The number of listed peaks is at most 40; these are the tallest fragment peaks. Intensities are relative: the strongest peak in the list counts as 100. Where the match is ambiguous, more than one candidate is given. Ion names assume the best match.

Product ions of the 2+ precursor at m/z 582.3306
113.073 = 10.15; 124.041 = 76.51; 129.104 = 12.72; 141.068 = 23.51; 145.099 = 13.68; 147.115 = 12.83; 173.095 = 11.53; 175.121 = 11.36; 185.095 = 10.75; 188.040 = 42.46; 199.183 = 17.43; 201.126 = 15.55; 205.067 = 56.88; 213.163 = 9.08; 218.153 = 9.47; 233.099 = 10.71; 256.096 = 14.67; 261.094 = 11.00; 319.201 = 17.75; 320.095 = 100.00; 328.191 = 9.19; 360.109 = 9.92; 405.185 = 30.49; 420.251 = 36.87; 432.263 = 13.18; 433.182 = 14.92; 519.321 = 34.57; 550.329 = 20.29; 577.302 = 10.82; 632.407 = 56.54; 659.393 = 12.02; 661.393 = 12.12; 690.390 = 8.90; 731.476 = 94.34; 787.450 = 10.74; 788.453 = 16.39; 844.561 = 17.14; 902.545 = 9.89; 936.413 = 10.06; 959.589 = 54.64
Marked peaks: [(129.104, "y1-H2O"), (141.068, "b2-CH4SO"), (145.099, "internal TA-CO"), (147.115, "y1"), (173.095, "internal TA"), (201.126, "y2-NH3"), (205.067, "b2"), (213.163, "internal IV"), (218.153, "y2"), (256.096, "b3-CH4SO"), (319.201, "y3"), (320.095, "b3"), (328.191, "internal DIV"), (405.185, "a4"), (420.251, "y4"), (433.182, "b4"), (519.321, "y5"), (550.329, "precursor-CH4SO++"), (632.407, "y6"), (731.476, "y7"), (844.561, "y8"), (959.589, "y9")]
Candidate peptides:
  GM(+15.99)DIVIVTTAK (confident, 99%)
PTMs: oxidation on M2
Precursor mass error: +17.1 ppm
Matched intensity: 69%
Backbone bonds with an ion: 9 of 10
Neutral mass: 1162.647 Da

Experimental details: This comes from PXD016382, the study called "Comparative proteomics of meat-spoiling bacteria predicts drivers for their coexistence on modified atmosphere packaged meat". Digestion of the proteins employed trypsin. Mass spectrometer Q Exactive HF-X, fragmentation HCD.